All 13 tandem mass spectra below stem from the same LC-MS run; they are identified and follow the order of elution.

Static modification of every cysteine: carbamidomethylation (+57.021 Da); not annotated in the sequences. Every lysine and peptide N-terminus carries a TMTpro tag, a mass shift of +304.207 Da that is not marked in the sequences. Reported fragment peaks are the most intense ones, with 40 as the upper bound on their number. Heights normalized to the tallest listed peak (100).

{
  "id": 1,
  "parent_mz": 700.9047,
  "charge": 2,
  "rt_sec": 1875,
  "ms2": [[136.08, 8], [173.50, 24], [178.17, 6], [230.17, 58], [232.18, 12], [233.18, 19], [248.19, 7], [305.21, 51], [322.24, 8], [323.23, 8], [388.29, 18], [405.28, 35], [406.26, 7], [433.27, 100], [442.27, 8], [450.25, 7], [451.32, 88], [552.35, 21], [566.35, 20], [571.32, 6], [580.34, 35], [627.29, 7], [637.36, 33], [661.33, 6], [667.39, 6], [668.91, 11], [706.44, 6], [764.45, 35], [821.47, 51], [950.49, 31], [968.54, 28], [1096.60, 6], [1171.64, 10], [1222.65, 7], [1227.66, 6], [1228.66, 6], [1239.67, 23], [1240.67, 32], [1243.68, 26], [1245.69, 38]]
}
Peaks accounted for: {"y1 +K": 451.32, "y2 +D": 566.35, "y3 +T": 667.39, "y4 +P": 764.45, "y5 +G": 821.47, "y6 +F": 968.54, "b1 +Q": 433.27, "b2 +F": 580.34, "b3 +G": 637.36, "b6 +PTD": 950.49, "a1": 405.28, "a2": 552.35, "tag ion": 305.21}
Assignment: QFGPTDK, probability 98%

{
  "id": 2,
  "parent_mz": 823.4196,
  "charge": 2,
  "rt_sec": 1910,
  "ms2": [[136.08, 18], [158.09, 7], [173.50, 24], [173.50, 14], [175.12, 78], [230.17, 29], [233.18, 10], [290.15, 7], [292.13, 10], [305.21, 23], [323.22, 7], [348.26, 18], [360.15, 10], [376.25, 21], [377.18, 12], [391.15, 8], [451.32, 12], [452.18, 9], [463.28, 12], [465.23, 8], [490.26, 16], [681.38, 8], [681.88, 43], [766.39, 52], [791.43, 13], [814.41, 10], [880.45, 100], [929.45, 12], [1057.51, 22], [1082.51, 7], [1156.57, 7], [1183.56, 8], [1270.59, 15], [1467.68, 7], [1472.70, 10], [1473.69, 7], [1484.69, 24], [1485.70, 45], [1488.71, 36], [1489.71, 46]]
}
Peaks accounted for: {"y1 +R": 175.12, "y2 +D": 290.15, "y3 +S": 377.18, "y4 +I": 490.26, "y7 +YQV": 880.45, "y9 +SD": 1082.51, "y10 +T": 1183.56, "y11 +S": 1270.59, "b1 +A": 376.25, "b2 +S": 463.28, "b5 +TSD": 766.39, "b6 +Y": 929.45, "b7 +Q": 1057.51, "b8 +V": 1156.57, "y1-NH3": 158.09, "y3-NH3": 360.15, "a1": 348.26, "precursor-H2O 2+": 814.41, "YQ internal": 292.13, "STSD internal": 391.15, "immonium Y": 136.08, "tag ion": 305.21}
Assignment: ASTSDYQVISDR, probability 99%

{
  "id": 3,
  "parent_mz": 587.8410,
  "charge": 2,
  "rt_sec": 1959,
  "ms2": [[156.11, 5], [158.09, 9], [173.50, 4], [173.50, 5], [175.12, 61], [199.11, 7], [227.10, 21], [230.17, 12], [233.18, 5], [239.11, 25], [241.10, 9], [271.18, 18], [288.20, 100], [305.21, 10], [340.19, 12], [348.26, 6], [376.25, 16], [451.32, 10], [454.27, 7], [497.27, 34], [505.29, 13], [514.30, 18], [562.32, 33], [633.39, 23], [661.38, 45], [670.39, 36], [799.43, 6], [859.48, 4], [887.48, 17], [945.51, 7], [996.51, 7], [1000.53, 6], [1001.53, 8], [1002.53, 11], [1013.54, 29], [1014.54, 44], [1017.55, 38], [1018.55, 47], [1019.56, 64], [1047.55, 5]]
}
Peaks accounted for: {"y1 +R": 175.12, "y2 +L": 288.20, "y4 +PE": 514.30, "y6 +GV": 670.39, "y7 +E": 799.43, "b1 +A": 376.25, "b2 +E": 505.29, "b3 +G": 562.32, "b4 +V": 661.38, "b6 +PE": 887.48, "y1-NH3": 158.09, "y2-NH3": 271.18, "y4-NH3": 497.27, "a1": 348.26, "a4": 633.39, "a6": 859.48, "PE-CO internal": 199.11, "PE internal": 227.10, "PEL internal": 340.19, "tag ion": 305.21}
Assignment: AEGVPELR, probability 99%

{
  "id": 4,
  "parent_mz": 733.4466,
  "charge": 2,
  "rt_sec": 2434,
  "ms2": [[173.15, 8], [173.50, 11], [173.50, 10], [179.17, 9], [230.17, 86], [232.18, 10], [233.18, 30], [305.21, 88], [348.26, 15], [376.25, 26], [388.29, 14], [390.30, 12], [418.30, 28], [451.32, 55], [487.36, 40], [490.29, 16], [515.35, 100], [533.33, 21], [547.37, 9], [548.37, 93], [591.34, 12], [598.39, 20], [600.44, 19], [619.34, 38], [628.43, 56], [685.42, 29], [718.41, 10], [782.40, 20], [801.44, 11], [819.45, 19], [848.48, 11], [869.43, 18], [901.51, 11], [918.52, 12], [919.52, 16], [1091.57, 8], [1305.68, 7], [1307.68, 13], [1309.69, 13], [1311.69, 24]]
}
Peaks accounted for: {"y1 +K": 451.32, "y2 +P": 548.37, "b1 +L": 418.30, "b2 +D": 533.33, "b5 +GGA": 718.41, "b6 +T": 819.45, "b7 +V": 918.52, "b6-H2O": 801.44, "a1": 390.30, "tag ion": 305.21}
Assignment: LDGGATVPK, probability 99%

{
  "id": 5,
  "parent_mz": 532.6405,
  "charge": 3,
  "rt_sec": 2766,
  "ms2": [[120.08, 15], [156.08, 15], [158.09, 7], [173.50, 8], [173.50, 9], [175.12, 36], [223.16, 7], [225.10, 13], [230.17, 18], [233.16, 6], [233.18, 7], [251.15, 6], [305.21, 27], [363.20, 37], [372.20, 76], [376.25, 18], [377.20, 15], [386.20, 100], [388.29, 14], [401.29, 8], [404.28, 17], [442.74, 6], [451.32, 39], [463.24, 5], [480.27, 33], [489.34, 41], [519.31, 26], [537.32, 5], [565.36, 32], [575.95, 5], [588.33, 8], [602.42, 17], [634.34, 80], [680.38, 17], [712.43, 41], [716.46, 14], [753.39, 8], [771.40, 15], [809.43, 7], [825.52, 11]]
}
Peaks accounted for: {"y1 +R": 175.12, "y4 +PAH": 480.27, "y6 +SL": 680.38, "y7 +E": 809.43, "b1 +A": 376.25, "b2 +L": 489.34, "b3 +L": 602.42, "b4 +N": 716.46, "y1-NH3": 158.09, "y4-NH3": 463.24, "tag ion": 305.21}
Assignment: ALLNAESLPAHR, probability 90%

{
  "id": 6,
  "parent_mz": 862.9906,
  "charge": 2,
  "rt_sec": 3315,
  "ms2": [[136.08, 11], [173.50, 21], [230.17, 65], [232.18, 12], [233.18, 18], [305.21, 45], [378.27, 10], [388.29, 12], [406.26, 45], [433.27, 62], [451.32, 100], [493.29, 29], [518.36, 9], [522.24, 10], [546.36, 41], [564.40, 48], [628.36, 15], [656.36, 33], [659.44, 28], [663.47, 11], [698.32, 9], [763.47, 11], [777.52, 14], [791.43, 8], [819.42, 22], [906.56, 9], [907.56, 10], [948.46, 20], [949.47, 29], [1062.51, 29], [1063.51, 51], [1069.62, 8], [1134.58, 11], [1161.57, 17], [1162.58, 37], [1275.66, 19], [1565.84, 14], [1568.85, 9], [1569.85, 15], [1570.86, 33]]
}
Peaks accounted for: {"y1 +K": 451.32, "y2 +I": 564.40, "y3 +V": 663.47, "y4 +N": 777.52, "y5 +E": 906.56, "y6 +Y": 1069.62, "b1 +T": 406.26, "b2 +S": 493.29, "b3 +Y": 656.36, "b4 +Y": 819.42, "b5 +E": 948.46, "b6 +N": 1062.51, "b7 +V": 1161.57, "a1": 378.27, "a3": 628.36, "a4": 791.43, "immonium Y": 136.08, "tag ion": 305.21, "y5 M+1": 907.56}
Assignment: TSYYENVIK, probability 99%

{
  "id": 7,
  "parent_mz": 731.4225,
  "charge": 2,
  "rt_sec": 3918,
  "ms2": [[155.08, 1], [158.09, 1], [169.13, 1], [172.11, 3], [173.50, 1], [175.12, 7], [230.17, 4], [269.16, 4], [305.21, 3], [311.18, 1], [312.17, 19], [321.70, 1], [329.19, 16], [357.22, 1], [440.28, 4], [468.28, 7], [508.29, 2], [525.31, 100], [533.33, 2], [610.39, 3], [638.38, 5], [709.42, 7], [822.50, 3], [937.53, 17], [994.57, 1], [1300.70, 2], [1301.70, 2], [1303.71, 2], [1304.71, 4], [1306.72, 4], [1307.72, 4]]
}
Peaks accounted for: {"y1 +R": 175.12, "y3 +PG": 329.19, "y5 +PV": 525.31, "y10": 994.57, "b1 +Y": 468.28, "b3 +GL": 638.38, "b4 +A": 709.42, "b5 +L": 822.50, "b6 +D": 937.53, "y1-NH3": 158.09, "y3-H2O": 311.18, "y3-NH3": 312.17, "y5-NH3": 508.29, "a1": 440.28, "a3": 610.39, "PG internal": 155.08, "tag ion": 305.21}
Assignment: YGLALDPVPGR, probability 98%

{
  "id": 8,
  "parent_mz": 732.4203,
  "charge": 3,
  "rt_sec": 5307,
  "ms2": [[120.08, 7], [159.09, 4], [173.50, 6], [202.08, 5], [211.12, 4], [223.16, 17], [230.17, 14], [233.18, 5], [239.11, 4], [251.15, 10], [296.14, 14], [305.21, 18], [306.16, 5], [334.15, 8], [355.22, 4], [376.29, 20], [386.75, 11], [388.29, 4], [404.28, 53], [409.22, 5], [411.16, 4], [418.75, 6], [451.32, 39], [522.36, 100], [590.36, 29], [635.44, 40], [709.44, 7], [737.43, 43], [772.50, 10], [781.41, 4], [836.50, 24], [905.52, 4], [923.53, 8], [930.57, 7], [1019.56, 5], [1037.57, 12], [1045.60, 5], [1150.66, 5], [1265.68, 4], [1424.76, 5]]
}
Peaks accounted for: {"y1 +K": 451.32, "y2 +A": 522.36, "y3 +I": 635.44, "y4 +H": 772.50, "y4 2+": 386.75, "y6 +GT": 930.57, "y7 +D": 1045.60, "b1 +V": 404.28, "b2 +W": 590.36, "b3 +F": 737.43, "b4 +V": 836.50, "b5 +S": 923.53, "b6 +N": 1037.57, "b7 +I": 1150.66, "b8 +D": 1265.68, "b5-H2O": 905.52, "b6-H2O": 1019.56, "a1": 376.29, "a3": 709.44, "SN internal": 202.08, "TH-CO internal": 211.12, "HI-CO internal": 223.16, "TH internal": 239.11, "HI internal": 251.15, "GTH internal": 296.14, "WF-CO internal": 306.16, "WF internal": 334.15, "GTHI internal": 409.22, "DGTH internal": 411.16, "immonium F": 120.08, "immonium W": 159.09, "tag ion": 305.21}
Assignment: VWFVSNIDGTHIAK, probability 99%

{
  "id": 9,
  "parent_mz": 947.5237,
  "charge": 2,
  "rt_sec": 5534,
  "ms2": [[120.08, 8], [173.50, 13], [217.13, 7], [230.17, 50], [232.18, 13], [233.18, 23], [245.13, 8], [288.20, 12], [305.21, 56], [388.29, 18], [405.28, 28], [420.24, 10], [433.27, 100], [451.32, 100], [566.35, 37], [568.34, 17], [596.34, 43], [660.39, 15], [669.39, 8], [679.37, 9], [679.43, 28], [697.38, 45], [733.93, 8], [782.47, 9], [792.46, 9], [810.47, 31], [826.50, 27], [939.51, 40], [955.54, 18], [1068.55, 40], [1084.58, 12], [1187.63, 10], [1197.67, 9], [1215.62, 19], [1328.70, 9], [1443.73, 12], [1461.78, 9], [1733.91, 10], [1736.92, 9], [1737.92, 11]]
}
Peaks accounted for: {"y1 +K": 451.32, "y2 +D": 566.35, "y3 +L": 679.43, "y4 +F": 826.50, "y5 +E": 955.54, "y6 +E": 1084.58, "y7 +L": 1197.67, "y9 +YT": 1461.78, "b1 +Q": 433.27, "b2 +Y": 596.34, "b3 +T": 697.38, "b4 +L": 810.47, "b5 +E": 939.51, "b6 +E": 1068.55, "b7 +F": 1215.62, "b8 +L": 1328.70, "b9 +D": 1443.73, "b3-H2O": 679.37, "b4-H2O": 792.46, "a1": 405.28, "a2": 568.34, "a3": 669.39, "a4": 782.47, "a7": 1187.63, "immonium F": 120.08, "tag ion": 305.21}
Assignment: QYTLEEFLDK, probability 99%

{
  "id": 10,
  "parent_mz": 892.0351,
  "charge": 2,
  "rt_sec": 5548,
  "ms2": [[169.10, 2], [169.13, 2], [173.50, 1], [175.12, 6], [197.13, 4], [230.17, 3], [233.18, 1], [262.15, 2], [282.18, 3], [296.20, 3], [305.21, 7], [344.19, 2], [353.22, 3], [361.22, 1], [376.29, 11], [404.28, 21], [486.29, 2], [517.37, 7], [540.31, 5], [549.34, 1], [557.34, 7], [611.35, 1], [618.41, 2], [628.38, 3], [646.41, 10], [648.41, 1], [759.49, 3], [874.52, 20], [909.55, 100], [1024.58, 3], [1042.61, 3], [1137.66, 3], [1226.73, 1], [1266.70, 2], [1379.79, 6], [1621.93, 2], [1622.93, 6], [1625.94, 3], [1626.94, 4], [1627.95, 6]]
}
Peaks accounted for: {"y1 +R": 175.12, "y2 +S": 262.15, "y3 +V": 361.22, "y5 +PV": 557.34, "y6 +A": 628.38, "y9 +PAL": 909.55, "y10 +D": 1024.58, "y11 +L": 1137.66, "y12 +E": 1266.70, "y13 +L": 1379.79, "b1 +V": 404.28, "b2 +L": 517.37, "b3 +E": 646.41, "b4 +L": 759.49, "b5 +D": 874.52, "b7 +PA": 1042.61, "b9 +LA": 1226.73, "y3-NH3": 344.19, "y5-NH3": 540.31, "y6-NH3": 611.35, "a1": 376.29, "a3": 618.41, "PA internal": 169.10, "PV-CO internal": 169.13, "PV internal": 197.13, "PAL internal": 282.18, "PVV internal": 296.20, "PALA internal": 353.22, "PALAPV internal": 549.34, "tag ion": 305.21}
Assignment: VLELDPALAPVVSR, probability 99%

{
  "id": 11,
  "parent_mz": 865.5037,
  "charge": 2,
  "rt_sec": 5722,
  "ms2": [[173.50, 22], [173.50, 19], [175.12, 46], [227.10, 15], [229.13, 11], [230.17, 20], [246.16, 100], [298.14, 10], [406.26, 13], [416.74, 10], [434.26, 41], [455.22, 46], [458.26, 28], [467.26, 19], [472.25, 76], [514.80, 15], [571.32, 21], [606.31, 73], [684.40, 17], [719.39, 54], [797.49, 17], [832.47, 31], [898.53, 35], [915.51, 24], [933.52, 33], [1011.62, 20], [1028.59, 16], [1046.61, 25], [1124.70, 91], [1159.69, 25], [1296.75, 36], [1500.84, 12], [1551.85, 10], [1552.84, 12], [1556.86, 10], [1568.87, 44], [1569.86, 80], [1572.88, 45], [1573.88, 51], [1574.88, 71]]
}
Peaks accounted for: {"y1 +R": 175.12, "y2 +A": 246.16, "y4 +PE": 472.25, "y5 +V": 571.32, "y6 +L": 684.40, "y7 +L": 797.49, "y8 +T": 898.53, "y9 +I": 1011.62, "y10 +L": 1124.70, "y12 +GD": 1296.75, "b1 +E": 434.26, "b3 +GD": 606.31, "b4 +L": 719.39, "b5 +I": 832.47, "b6 +T": 933.52, "b7 +L": 1046.61, "b8 +L": 1159.69, "y2-NH3": 229.13, "y4-NH3": 455.22, "b6-H2O": 915.51, "b7-H2O": 1028.59, "a1": 406.26, "PE internal": 227.10, "PEA internal": 298.14}
Assignment: EGDLITLLVPEAR, probability 99%

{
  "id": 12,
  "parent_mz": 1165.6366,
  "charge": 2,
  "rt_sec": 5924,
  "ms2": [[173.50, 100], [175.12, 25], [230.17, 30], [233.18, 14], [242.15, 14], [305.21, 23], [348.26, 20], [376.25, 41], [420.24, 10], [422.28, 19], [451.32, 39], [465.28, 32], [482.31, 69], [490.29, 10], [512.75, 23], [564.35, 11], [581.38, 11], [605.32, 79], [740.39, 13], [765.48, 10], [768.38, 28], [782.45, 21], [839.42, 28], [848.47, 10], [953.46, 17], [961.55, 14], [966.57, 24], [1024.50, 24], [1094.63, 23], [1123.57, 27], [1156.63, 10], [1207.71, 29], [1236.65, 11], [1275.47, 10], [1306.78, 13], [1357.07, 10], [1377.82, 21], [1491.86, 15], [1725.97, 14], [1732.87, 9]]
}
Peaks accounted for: {"y1 +R": 175.12, "y4 +PPL": 482.31, "y5 +V": 581.38, "y7 +SN": 782.45, "y9 +AL": 966.57, "y10 +Q": 1094.63, "y11 +L": 1207.71, "y12 +V": 1306.78, "y13 +A": 1377.82, "y14 +N": 1491.86, "y16 +YA": 1725.97, "b1 +A": 376.25, "b2 +N": 490.29, "b3 +D": 605.32, "b4 +Y": 768.38, "b5 +A": 839.42, "b6 +N": 953.46, "b7 +A": 1024.50, "b8 +V": 1123.57, "b9 +L": 1236.65, "y4-NH3": 465.28, "y5-NH3": 564.35, "b14-NH3": 1732.87, "a1": 348.26, "a4": 740.39, "precursor-H2O 2+": 1156.63, "LQ internal": 242.15, "tag ion": 305.21}
Assignment: ANDYANAVLQALSNVPPLR, probability 99%

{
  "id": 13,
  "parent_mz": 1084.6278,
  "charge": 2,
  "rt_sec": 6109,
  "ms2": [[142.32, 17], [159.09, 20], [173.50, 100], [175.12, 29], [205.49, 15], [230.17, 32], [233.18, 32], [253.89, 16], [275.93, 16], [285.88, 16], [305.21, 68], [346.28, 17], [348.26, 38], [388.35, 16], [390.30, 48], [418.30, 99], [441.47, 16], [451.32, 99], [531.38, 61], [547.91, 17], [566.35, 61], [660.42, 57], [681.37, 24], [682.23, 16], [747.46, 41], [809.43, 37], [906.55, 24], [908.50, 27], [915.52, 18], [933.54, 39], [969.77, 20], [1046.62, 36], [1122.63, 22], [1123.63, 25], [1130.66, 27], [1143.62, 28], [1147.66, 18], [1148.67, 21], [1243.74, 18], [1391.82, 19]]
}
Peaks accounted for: {"y1 +K": 451.32, "y2 +D": 566.35, "y3 +D": 681.37, "y4 +Q": 809.43, "y5 +V": 908.50, "y7 +TL": 1122.63, "b1 +L": 418.30, "b2 +L": 531.38, "b3 +E": 660.42, "b4 +S": 747.46, "b5 +W": 933.54, "b6 +L": 1046.62, "b7 +T": 1147.66, "b5-H2O": 915.52, "a1": 390.30, "immonium W": 159.09, "tag ion": 305.21, "y7 M+1": 1123.63, "b7 M+1": 1148.67}
Assignment: LLESWLTLVQDDK, probability 99%

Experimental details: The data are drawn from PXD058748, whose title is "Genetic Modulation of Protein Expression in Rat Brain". The sample comes from Rattus norvegicus. The sample was digested using trypsin. Note that the data were acquired on Orbitrap Fusion with HCD fragmentation.